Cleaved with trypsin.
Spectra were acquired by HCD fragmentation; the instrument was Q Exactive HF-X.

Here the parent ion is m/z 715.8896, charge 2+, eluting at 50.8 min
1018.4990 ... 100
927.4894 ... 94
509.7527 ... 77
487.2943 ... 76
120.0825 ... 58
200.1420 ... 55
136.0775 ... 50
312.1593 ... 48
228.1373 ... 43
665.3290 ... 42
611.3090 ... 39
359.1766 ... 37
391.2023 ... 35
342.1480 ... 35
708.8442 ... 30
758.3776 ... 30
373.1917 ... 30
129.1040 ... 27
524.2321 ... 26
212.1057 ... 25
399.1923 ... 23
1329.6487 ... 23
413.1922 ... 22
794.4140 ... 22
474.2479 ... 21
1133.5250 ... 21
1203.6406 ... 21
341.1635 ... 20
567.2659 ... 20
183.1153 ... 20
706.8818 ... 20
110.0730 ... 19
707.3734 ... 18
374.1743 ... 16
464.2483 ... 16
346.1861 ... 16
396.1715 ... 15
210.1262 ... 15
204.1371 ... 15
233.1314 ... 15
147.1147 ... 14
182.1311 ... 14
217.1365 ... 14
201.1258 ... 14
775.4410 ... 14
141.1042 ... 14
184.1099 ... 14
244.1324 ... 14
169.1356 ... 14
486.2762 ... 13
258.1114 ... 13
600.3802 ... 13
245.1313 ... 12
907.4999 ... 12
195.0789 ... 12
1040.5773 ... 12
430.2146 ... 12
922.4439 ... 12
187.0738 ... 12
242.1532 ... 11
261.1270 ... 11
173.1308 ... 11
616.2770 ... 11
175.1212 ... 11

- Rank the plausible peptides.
  QVYLPDDIPSVGK
How sure: 99%

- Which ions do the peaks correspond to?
  147.1147	y(1)
204.1371	y(2)
487.2943	y(5)
600.3802	y(6)
927.4894	y(9)
464.2483	y(9)^2
1040.5773	y(10)
1203.6406	y(11)
228.1373	b(2)
391.2023	b(3)
129.1040	y(1)-H2O
210.1262	b(2)-H2O
373.1917	b(3)-H2O
374.1743	b(3)-NH3
486.2762	b(4)-H2O
200.1420	a(2)
706.8818	precursor-H2O^2
707.3734	precursor-NH3^2
244.1324	int. SVG
136.0775	imm. Y
Probably co-isolated: NPFAGEISPVDPYFHQNGR/3 at m/z 715.69, with y(1) 175.1212, b(2) 212.1057, y(3) 346.1861, b(3) 359.1766, b(4) 430.2146, y(4) 474.2479, y(5) 611.3090, b(6) 616.2770, y(6) 758.3776, y(8) 1018.4990, y(9) 1133.5250, y(11) 1329.6487